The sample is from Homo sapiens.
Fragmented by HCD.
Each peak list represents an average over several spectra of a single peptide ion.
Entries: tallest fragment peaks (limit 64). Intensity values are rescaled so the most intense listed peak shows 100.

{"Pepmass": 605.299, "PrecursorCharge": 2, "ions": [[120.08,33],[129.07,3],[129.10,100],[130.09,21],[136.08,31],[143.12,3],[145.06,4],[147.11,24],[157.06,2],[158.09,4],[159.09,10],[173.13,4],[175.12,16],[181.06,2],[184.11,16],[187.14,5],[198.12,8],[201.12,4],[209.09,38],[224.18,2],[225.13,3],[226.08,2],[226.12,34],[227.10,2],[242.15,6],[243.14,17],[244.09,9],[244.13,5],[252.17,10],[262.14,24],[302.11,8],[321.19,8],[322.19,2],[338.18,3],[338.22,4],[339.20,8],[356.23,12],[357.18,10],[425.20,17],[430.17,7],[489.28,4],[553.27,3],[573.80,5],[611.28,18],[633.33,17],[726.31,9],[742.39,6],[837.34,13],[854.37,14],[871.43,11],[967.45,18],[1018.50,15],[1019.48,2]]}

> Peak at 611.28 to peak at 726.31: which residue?
The two peaks differ by 115.03; this matches aspartate (D), residue mass 115.03.

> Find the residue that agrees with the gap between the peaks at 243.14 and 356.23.
A difference of 113.09 is observed; it matches leucine or isoleucine (L/I), residue mass 113.08.

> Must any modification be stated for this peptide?
No, there is none to report.

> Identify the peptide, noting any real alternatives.
NKIQDWYDK - 0.99

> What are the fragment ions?
y1-H2O = 129.10, b2-NH3 = 226.12, Imm-Y = 136.08, y1 = 147.11, y2 = 262.14, y1-NH3 = 130.09, y7 = 967.45, y4 = 611.28, b2 = 243.14, y3 = 425.20, y6 = 854.37, y6-NH3 = 837.34, b3 = 356.23, Imm-W = 159.09, internal-IQD = 357.18, y5 = 726.31, internal-QD = 244.09, b3-NH3 = 339.20, internal-DW = 302.11, internal-QDW = 430.17, internal-IQ = 242.15, y2-H2O = 244.13, b3-H2O = 338.22, b2-H2O = 225.13